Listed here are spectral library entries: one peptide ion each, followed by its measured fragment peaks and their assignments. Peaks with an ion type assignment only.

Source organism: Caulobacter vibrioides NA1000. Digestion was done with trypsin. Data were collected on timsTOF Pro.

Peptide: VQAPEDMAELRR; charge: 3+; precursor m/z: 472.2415
287.176   59 [y4++]; 299.171   61 [b3];
342.128   42 [internal PED]; 388.214   261 [y6++];
427.276   155 [y3-NH3]; 444.310   41 [y3];
445.732   135 [y7++]; 550.267   45 [y9-NH3++];
594.293   578 [y10++]; 644.378   50 [y5];
649.816   197 [y11-NH3++]; 758.399   54 [y6-NH3];
775.438   23 [y6]; 873.423   30 [y7-NH3];
1002.465   159 [y8-NH3]; 1099.526   42 [y9-NH3];
1116.549   999 [y9]
Confidence in the match: very high

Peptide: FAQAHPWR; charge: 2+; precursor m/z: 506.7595
219.114   55 [b2]; 298.159   31 [y4++];
319.176   24 [a3]; 344.175   33 [y2-NH3];
347.173   82 [b3]; 361.194   55 [y2];
418.209   64 [b4]; 424.708   20 [y7-NH3++];
441.224   131 [y3-NH3]; 458.250   999 [y3];
527.272   137 [a5]; 555.262   72 [b5];
595.309   567 [y4]; 649.330   69 [y5-NH3];
666.348   285 [y5]; 777.387   257 [y6-NH3];
794.407   474 [y6]; 848.414   27 [y7-NH3];
865.440   258 [y7]; 1012.515   431 [precursor]
Confidence in the match: very high

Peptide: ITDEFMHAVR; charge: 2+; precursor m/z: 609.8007
215.137   17 [b2]; 274.185   18 [y2];
312.153   26 [b3-H2O]; 345.227   171 [y3];
346.125   38 [internal TDE]; 380.701   48 [y6++];
441.198   32 [b4-H2O]; 459.207   41 [b4];
465.261   54 [y4-NH3]; 482.283   288 [y4];
502.739   70 [y8++]; 522.748   17 [b9++];
544.253   47 [y9-H2O++]; 578.279   41 [a5];
588.268   14 [b5-H2O]; 596.300   26 [y5-NH3];
600.796   36 [precursor-H2O++]; 606.272   37 [b5];
613.322   169 [y5]; 737.313   33 [b6];
760.387   215 [y6]; 871.425   113 [y7-H2O];
889.437   164 [y7]; 1004.463   382 [y8];
1088.504   21 [y9-NH3]; 1105.513   999 [y9];
1218.594   394 [precursor]
Confidence in the match: very high

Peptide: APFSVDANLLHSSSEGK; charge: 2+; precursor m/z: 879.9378
316.164   14 [b3]; 385.190   23 [b4-H2O];
403.192   18 [b4]; 420.208   25 [y4];
484.257   43 [b5-H2O]; 507.244   33 [y5];
546.256   10 [internal PFSVD]; 594.273   92 [y6];
617.293   104 [b6]; 688.327   18 [b7];
722.358   17 [y14++]; 731.333   104 [y7];
795.889   18 [y15++]; 802.370   18 [b8];
915.464   11 [b9]; 957.496   14 [y9];
1028.534   24 [b10]; 1071.539   11 [y10];
1142.576   34 [y11]; 1257.601   43 [y12];
1687.818   92 [y16]; 1758.865   999 [precursor]
Confidence in the match: very high

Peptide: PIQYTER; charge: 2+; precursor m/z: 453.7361
242.151   24 [internal IQ]; 287.131   16 [y2-NH3];
339.199   33 [b3]; 339.664   37 [y5-H2O++];
387.197   18 [y3-H2O]; 388.185   27 [y3-NH3];
405.210   114 [y3]; 551.247   35 [y4-NH3];
568.272   453 [y4]; 678.320   83 [y5-H2O];
679.304   200 [y5-NH3]; 696.329   999 [y5];
792.386   13 [y6-NH3]; 809.415   492 [y6]
Confidence in the match: very high